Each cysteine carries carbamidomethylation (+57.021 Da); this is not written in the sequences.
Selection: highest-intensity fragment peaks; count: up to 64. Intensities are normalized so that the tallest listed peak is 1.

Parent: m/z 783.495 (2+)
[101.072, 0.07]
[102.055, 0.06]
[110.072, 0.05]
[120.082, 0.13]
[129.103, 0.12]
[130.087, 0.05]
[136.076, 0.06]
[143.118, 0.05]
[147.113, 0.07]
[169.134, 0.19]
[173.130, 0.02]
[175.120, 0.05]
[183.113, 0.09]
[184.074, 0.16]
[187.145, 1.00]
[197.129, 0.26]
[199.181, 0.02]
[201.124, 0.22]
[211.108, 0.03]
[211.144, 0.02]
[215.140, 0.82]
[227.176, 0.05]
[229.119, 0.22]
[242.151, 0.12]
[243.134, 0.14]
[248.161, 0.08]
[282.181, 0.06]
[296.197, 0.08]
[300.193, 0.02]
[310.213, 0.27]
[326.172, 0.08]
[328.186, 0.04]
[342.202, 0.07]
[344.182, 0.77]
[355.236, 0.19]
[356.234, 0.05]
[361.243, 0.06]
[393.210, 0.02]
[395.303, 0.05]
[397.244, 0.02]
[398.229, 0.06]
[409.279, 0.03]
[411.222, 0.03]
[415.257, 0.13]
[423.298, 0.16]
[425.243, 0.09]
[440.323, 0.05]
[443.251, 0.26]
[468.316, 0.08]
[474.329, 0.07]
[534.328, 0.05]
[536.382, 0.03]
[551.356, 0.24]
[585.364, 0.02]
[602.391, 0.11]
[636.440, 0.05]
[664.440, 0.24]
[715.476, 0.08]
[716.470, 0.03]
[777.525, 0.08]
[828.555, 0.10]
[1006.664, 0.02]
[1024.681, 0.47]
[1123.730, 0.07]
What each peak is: 187.145 a2; 215.140 b2; 344.182 b3; 1024.681 y9; 310.213 internal PVL; 443.251 b4; 197.129 b2-H2O; 664.440 internal PVLLQL; 551.356 internal PVLLQ; 229.119 internal EV; 201.124 internal EV-CO; 355.236 internal LLQ; 423.298 internal PVLL; 243.134 internal LE; 415.257 a4; 129.103 y1-H2O; 242.151 internal LQ; 602.391 y5; 828.555 y7; 425.243 b4-H2O; 296.197 internal VVP; 715.476 y6; 326.172 b3-H2O; 248.161 y2; 468.316 internal LLQL; 1123.730 y10; 474.329 y4; 147.113 y1; 101.072 immonium Q; 342.202 internal LEV; 361.243 y3; 102.055 immonium E; 227.176 internal LL; 130.087 y1-NH3; 328.186 internal EVV; 211.108 internal EV-H2O; 409.279 internal VPVL; 1006.664 y9-H2O; 199.181 internal LL-CO; 585.364 y5-NH3
ID: TLEVVPVLLQLLTK [99%]
PTMs: none
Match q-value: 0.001
Residues the ladder does not order: T1-L2, P6-V7

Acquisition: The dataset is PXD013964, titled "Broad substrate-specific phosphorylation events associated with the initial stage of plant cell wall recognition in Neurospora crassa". Sample: Neurospora crassa. Sample conditions: strain: FGSC 2489; genotype: wild type; medium: Vogel's salts, pre-grown on 2% sucrose; treatment: cellobiose; dose: 0.5%; time: 2 minute. Digest: trypsin. Acquisition was done on Q Exactive.